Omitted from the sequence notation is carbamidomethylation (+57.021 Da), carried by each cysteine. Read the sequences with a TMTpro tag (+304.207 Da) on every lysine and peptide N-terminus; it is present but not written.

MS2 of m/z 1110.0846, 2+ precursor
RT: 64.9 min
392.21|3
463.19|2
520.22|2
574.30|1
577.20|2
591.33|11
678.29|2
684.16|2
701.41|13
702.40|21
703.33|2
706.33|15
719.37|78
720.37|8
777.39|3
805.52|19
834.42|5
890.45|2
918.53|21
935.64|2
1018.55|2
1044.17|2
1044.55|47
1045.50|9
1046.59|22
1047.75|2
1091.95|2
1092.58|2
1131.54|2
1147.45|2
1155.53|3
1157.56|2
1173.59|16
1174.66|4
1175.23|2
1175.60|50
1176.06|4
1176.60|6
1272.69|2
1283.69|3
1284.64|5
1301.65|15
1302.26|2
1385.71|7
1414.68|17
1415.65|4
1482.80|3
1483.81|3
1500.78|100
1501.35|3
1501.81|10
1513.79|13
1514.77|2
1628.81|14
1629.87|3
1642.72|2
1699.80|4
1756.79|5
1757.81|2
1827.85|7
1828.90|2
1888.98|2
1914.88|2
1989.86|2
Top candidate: SAGGEVLQEPIDQPYGVR [0.99]
Mods: only the fixed ones
Monoisotopic mass: 2218.1555 Da
Precursor mass error: -0.4 ppm
Matched intensity: 91%
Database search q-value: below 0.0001
Organism: Streptomyces formicae
Ion assignments: 392.21 = b1 | 574.30 = y5-17 | 591.33 = y5 | 678.29 = a5 | 701.41 = y6-18 | 702.40 = y6-17 | 703.33 = y6-17+i | 706.33 = b5 | 719.37 = y6 | 720.37 = y6+i | 777.39 = a6 | 805.52 = b6 | 834.42 = y7 | 918.53 = b7 | 1044.55 = y9 | 1045.50 = y9+i | 1046.59 = b8 | 1047.75 = b8+i | 1155.53 = y10-18 | 1157.56 = b9-18 | 1173.59 = y10 | 1174.66 = y10+i | 1175.60 = b9 | 1272.69 = b10 | 1283.69 = y11-18 | 1284.64 = y11-17 | 1301.65 = y11 | 1385.71 = b11 | 1414.68 = y12 | 1415.65 = y12+i | 1482.80 = b12-18 | 1500.78 = b12 | 1513.79 = y13 | 1514.77 = y13+i | 1628.81 = b13 | 1629.87 = b13+i | 1699.80 = y15 | 1756.79 = y16 | 1757.81 = y16+i | 1827.85 = y17 | 1828.90 = y17+i | 1888.98 = b15

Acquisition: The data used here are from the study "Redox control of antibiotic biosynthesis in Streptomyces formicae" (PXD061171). Sample: Streptomyces formicae. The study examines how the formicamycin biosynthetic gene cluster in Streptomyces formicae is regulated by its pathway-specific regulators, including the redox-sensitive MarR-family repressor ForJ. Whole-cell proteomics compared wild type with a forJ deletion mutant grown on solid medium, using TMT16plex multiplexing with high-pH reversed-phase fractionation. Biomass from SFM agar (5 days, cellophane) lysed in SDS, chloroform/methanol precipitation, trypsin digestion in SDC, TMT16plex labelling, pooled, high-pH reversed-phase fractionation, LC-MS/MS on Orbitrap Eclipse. Sample conditions: material: whole-cell biomass; medium: SFM agar; time: 5 days growth. For digestion, trypsin was used. Recorded with CID fragmentation (instrument: Orbitrap Eclipse). Low-resolution MS/MS; allow 0.5 m/z on fragment masses.